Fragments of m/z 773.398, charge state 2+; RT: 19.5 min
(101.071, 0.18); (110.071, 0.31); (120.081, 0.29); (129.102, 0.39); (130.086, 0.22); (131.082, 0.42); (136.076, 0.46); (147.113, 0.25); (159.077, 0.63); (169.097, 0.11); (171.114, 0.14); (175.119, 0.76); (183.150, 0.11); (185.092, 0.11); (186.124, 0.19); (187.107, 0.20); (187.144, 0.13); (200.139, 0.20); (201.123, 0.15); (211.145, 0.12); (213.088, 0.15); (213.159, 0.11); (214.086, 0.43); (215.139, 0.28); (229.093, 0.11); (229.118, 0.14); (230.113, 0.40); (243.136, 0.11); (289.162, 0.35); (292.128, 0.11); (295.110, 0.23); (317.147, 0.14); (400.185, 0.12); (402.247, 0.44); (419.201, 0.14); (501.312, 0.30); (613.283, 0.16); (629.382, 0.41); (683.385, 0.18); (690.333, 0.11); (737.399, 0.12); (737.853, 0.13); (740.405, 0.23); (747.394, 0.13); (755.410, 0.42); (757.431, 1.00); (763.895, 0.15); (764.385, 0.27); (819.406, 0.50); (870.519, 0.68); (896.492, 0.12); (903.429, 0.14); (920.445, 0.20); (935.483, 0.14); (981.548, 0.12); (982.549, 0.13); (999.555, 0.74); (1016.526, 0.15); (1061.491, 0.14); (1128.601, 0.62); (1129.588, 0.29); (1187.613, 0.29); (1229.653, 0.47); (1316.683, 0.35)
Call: SAASTEEIQQVINR - 99%
Elemental formula: C63H108N20O25
Theoretical neutral mass: 1544.7794 Da
Matched intensity: 53%
Cleavages seen: 12 of 13
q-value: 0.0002
Taxon: Vibrio cholerae
Neutral mass: 1544.781 Da
Residues whose order the peaks leave open: S1-A2
Identified fragments: 101.07 immonium Q, 131.08 a2, 159.08 b2, 175.12 y1, 213.16 int. VI, 215.14 int. EI-28, 230.11 b3, 243.14 int. EI, 289.16 y2, 317.15 b4, 400.19 b5-18, 402.25 y3, 501.31 y4, 629.38 y5, 740.41 y6-17, 757.43 y6, 764.39 precursor-18^2+, 870.52 y7, 981.55 y8-18, 982.55 y8-18 M+1, 999.56 y8, 1128.60 y9, 1229.65 y10, 1316.68 y11

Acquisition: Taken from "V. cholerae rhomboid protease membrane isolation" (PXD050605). The origin of the sample is Vibrio cholerae O1 biovar El Tor str. N16961. The sample: strain: N16961; material: membrane fraction; fraction: gel band 10. Proteins were digested with trypsin. The instrument in this experiment was Orbitrap Fusion Lumos.